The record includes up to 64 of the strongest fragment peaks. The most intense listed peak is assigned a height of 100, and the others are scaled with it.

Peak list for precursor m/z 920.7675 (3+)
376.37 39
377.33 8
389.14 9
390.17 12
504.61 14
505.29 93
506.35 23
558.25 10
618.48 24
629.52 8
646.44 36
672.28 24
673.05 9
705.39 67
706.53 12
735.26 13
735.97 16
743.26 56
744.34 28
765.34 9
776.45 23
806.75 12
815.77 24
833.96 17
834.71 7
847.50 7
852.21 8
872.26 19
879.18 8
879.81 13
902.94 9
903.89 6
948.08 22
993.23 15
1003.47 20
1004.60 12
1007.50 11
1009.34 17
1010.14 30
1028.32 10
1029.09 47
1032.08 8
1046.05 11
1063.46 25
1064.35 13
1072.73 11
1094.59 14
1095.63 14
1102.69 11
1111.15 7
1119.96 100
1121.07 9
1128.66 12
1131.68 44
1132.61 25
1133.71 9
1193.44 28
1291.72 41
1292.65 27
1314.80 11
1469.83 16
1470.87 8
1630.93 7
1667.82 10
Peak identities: y1 +K[+229.1629] at 376.37, y2 +E at 505.29, y3 +L at 618.48, y4 +S at 705.39, y5 +A at 776.45, y6 +A at 847.50, y7 +C[+57.0215] at 1007.50, y8 +S at 1094.59, y9^2+ +Y at 629.52, y11 +PD at 1469.83, y11^2+ at 735.26, y12^2+ +C[+57.0215] at 815.77, y13^2+ +Q at 879.81, y15^2+ +PY at 1009.34, b1 +[+229.1629]-C[+57.0215] at 390.17, b3 +PA at 558.25, b4 +N at 672.28, b5 +A at 743.26, b7 +PY at 1003.47, b8 +Q at 1131.68, b9 +C[+57.0215] at 1291.72, b9^2+ at 646.44, b12^2+ +PDY at 833.96, b15^2+ +SC[+57.0215]A at 993.23, b16^2+ +A at 1028.32, b19^2+ +SLE at 1193.44, b18^2+ or y18-H2O^2+ at 1128.66, y1 isotope at 377.33, y2 isotope at 506.35, y4 isotope at 706.53, b5 isotope at 744.34, b7 isotope at 1004.60, b8 isotope at 1132.61, b9 isotope at 1292.65, y11 isotope at 1470.87
Candidate: [+229.1629]-C[+57.0215]PANAPYQC[+57.0215]PDYSC[+57.0215]AASLEK[+229.1629] (99%)
Formula: C112[13C]8H184N28[15N]2O38S3; Monoisotopic mass: 2759.2759 Da; Error: +1.7 ppm; Intensity explained: 64%; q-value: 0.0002; Protein: Uncharacterized protein (PAPYR_3500, A0ABQ8UUQ0); Taxon: Paratrimastix pyriformis; Measured neutral mass: 2759.281 Da; Order taken from the database: P2-A3, P6-Y7, P10-D11

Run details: organism=Paratrimastix pyriformis. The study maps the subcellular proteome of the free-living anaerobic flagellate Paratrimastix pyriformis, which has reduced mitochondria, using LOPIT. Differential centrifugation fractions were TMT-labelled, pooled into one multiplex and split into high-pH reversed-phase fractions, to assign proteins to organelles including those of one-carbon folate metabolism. Conditions of this sample: material: cells; tmt channels: differential centrifugation subcellular fractions (LOPIT). The proteins had been digested by trypsin. For these measurements the instrument was Orbitrap Fusion and fragmentation was done by CID. Fragment tolerance: 0.5 m/z.